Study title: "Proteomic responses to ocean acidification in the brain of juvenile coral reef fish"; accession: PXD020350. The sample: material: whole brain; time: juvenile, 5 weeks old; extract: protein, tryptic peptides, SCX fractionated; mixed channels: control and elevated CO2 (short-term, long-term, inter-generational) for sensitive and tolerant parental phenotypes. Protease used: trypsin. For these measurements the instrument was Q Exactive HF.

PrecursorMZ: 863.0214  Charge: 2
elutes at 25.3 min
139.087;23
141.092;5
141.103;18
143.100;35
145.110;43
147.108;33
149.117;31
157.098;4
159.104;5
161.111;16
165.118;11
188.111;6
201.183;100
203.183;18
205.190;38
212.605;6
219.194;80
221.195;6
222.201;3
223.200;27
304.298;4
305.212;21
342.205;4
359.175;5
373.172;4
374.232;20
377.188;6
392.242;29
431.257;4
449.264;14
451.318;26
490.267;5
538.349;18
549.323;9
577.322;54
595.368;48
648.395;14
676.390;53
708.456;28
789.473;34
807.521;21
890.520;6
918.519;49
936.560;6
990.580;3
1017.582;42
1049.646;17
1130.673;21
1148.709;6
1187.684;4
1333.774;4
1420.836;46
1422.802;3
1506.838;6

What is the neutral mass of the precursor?
1724.028 Da [(m/z − 1.00728) × 2].

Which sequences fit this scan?
1. (itraq8)-SGQVLEVIGSK(itraq8) [99%]

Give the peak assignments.
451.318 = y1+, 538.349 = y2+, 595.368 = y3+, 708.456 = y4+, 807.521 = y5+, 936.560 = y6+, 1049.646 = y7+, 1148.709 = y8+, 1333.774 = y10+, 392.242 = b1+, 449.264 = b2+, 577.322 = b3+, 676.390 = b4+, 789.473 = b5+, 918.519 = b6+, 1017.582 = b7+, 1130.673 = b8+, 1187.684 = b9+, 431.257 = b2-H2O+, 549.323 = a3+, 648.395 = a4+, 890.520 = a6+, 305.212 = tag ion

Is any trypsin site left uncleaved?
No missed sites.

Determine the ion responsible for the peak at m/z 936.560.
The signal at m/z 936.560 corresponds to y6+, namely the last 6 residues (EVIGSK), charge 1+.